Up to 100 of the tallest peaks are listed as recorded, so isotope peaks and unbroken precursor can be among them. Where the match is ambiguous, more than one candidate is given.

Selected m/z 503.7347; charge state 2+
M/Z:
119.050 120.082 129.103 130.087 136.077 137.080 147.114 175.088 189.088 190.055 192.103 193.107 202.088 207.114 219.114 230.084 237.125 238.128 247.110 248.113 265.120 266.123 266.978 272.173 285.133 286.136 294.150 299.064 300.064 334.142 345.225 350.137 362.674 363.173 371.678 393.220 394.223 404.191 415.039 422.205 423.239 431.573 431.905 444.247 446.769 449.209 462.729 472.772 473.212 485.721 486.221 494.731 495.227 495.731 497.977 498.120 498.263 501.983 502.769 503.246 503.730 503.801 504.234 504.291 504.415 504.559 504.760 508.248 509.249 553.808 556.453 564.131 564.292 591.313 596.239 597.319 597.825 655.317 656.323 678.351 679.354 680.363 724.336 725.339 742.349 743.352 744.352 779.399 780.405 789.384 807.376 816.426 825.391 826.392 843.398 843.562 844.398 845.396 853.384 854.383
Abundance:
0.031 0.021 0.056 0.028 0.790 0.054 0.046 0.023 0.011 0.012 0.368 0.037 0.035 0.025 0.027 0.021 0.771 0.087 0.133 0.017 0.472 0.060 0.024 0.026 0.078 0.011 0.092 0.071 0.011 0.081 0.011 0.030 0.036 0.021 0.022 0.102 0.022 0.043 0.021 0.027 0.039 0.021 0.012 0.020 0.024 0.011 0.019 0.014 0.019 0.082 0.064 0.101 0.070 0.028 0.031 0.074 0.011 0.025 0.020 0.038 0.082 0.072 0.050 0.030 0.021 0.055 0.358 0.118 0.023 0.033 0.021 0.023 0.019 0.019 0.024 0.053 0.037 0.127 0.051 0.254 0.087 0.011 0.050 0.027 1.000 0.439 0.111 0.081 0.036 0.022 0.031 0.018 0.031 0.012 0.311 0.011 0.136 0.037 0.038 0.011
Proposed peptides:
1. YTSFDVM(ox)K (99%)
PTMs: oxidation on M7 | Molecular formula: C45H67N9O15S | Mass error: +7.1 ppm | Explained intensity: 71% | Bond coverage: 7 of 7 | From protein: Sulfotransferase 1C4 (SULT1C4, O75897) | Position in protein: 233-240 | Observed mass: 1005.455 Da | Order not shown by the fragments: none
Peak assignments: 120.08 = imm. F, 129.10 = y1-H2O, 130.09 = y1-NH3, 136.08 = imm. Y, 137.08 = imm. Y iso1, 147.11 = y1, 189.09 = int TS, 237.13 = a2, 238.13 = a2 iso1, 247.11 = b2-H2O, 248.11 = b2-H2O iso1, 265.12 = b2, 266.12 = b2 iso1, 294.15 = y2, 334.14 = b3-H2O, 350.14 = int SFD, 362.67 = y6-H2O^2, 363.17 = y6-H2O^2 iso1, 371.68 = y6^2, 393.22 = y3, 394.22 = y3 iso1, 422.21 = y7^2, 444.25 = y4-CH4SO, 449.21 = int SFDV, 494.73 = precursor-H2O^2, 508.25 = y4, 509.25 = y4 iso1, 596.24 = b5-H2O, 655.32 = y5, 656.32 = y5 iso1, 678.35 = y6-CH4SO, 679.35 = y6-CH4SO iso1, 680.36 = y6-CH4SO iso2, 724.34 = y6-H2O, 725.34 = y6-H2O iso1, 742.35 = y6, 743.35 = y6 iso1, 744.35 = y6 iso2, 779.40 = y7-CH4SO, 780.41 = y7-CH4SO iso1, 825.39 = y7-H2O, 826.39 = y7-H2O iso1, 843.40 = y7, 844.40 = y7 iso1, 845.40 = y7 iso2

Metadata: The sample originates from Homo sapiens. Fragmented by HCD.